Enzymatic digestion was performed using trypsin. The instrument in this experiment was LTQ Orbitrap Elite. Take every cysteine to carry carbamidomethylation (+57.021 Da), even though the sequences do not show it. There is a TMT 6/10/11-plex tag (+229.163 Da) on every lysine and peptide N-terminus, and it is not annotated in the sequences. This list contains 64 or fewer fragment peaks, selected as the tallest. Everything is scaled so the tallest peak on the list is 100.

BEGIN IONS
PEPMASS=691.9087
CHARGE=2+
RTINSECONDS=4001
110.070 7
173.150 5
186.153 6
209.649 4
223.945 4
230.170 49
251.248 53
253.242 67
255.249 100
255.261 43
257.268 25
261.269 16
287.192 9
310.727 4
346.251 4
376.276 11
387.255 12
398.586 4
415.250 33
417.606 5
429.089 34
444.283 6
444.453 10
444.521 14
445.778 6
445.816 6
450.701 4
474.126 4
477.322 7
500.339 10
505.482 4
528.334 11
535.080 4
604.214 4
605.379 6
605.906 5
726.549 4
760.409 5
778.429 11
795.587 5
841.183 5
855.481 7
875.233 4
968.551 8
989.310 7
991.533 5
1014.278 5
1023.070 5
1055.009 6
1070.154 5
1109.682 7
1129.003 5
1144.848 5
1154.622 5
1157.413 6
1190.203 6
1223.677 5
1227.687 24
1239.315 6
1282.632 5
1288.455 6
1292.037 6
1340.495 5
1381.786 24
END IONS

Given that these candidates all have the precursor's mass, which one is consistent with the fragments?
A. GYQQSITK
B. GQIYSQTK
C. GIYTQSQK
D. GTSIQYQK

Choice B, GQIYSQTK.

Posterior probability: 99%
Fragment annotation: y1 at 376.276, y2 at 477.322, y3 at 605.379, y5 at 855.481, y6 at 968.551, b1 at 287.192, b2 at 415.250, b3 at 528.334, b5 at 778.429, b5-H2O at 760.409, a2 at 387.255, a3 at 500.339, intact tag at 230.170